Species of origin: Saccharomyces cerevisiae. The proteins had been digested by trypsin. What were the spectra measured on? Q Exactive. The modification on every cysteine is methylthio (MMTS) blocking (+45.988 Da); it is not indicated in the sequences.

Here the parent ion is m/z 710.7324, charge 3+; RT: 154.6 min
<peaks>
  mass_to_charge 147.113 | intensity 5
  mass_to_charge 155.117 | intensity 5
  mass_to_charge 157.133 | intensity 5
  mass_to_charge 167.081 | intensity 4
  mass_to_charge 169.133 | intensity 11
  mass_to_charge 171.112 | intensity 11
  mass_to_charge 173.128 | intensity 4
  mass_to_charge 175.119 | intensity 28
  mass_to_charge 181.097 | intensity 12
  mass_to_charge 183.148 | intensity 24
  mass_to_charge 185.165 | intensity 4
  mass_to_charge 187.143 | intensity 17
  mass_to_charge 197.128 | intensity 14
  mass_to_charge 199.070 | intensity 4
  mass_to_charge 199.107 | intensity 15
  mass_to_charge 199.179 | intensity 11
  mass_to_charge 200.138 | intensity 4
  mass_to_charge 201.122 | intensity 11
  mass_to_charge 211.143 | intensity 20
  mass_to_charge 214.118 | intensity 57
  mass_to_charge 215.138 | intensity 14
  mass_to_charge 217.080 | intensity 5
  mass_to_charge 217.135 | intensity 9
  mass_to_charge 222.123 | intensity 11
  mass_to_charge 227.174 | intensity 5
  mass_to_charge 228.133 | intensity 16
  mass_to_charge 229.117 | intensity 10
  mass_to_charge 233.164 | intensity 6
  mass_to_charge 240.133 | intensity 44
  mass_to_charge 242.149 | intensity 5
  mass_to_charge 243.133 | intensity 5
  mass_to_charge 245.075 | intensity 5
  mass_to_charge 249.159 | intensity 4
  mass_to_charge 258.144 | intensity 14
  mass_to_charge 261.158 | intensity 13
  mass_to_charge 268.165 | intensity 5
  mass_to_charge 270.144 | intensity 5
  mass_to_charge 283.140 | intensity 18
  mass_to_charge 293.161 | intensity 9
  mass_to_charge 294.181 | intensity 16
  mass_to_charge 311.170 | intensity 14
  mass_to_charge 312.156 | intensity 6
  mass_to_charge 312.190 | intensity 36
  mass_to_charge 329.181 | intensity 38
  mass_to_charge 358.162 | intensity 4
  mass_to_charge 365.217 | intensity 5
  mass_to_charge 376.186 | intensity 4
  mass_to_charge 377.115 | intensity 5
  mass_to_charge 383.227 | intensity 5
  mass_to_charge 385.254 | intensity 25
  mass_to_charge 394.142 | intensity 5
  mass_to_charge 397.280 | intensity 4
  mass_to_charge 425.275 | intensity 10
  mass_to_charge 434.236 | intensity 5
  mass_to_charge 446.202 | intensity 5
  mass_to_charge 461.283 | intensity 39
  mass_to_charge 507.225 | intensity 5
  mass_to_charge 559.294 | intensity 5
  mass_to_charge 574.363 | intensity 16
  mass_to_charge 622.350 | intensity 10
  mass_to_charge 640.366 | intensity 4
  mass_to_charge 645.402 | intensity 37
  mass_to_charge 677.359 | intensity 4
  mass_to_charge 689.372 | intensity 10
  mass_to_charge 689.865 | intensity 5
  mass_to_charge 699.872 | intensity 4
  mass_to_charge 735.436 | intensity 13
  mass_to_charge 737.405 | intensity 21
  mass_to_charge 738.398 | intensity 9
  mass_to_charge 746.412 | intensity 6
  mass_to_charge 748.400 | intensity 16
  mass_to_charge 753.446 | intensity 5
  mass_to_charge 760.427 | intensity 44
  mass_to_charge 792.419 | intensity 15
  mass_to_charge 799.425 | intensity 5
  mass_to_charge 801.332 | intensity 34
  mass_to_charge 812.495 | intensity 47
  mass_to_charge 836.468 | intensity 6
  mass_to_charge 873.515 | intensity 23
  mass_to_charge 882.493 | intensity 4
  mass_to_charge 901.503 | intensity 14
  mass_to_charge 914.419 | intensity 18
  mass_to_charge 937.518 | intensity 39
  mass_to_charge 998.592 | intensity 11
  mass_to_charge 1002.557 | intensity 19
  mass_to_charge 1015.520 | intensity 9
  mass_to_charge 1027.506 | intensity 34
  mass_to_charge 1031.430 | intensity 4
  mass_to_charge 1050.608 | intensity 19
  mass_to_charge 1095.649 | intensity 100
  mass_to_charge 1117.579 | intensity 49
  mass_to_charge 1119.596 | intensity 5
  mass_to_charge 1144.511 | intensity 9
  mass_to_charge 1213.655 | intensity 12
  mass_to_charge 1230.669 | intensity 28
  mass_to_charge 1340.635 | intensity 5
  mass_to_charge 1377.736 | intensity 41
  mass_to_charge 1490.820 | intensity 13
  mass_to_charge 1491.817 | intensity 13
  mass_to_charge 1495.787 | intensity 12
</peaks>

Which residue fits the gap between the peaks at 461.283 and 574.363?
The step is 113.080; leucine or isoleucine (L/I) has residue mass 113.084 and matches it.

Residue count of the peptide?
It contains 19 residues.

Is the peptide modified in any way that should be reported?
No, nothing to report.

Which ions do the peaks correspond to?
{"175.119": "y1", "461.283": "y4", "574.363": "y5", "645.402": "y6", "760.427": "y7", "873.515": "y8", "1002.557": "y9", "1117.579": "y10", "559.294": "y10++", "1230.669": "y11", "1377.736": "y12", "689.372": "y12++", "1490.820": "y13", "901.503": "y16++", "258.144": "b2", "329.181": "b3", "640.366": "b6", "753.446": "b7", "1213.655": "y11-NH3", "737.405": "y13-NH3++", "240.133": "b2-H2O", "311.170": "b3-H2O", "312.156": "b3-NH3", "622.350": "b6-H2O", "735.436": "b7-H2O", "677.359": "b12-NH3++", "242.149": "internal AIG", "270.144": "internal APT", "294.181": "internal PTI-H2O", "312.190": "internal PTI", "358.162": "internal IDE", "376.186": "internal FID", "383.227": "internal APTI", "425.275": "internal PTII", "1491.817": "y13 isotope"}

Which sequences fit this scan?
  EKAPTIIFIDELDAIGTKR (prob. 0.99)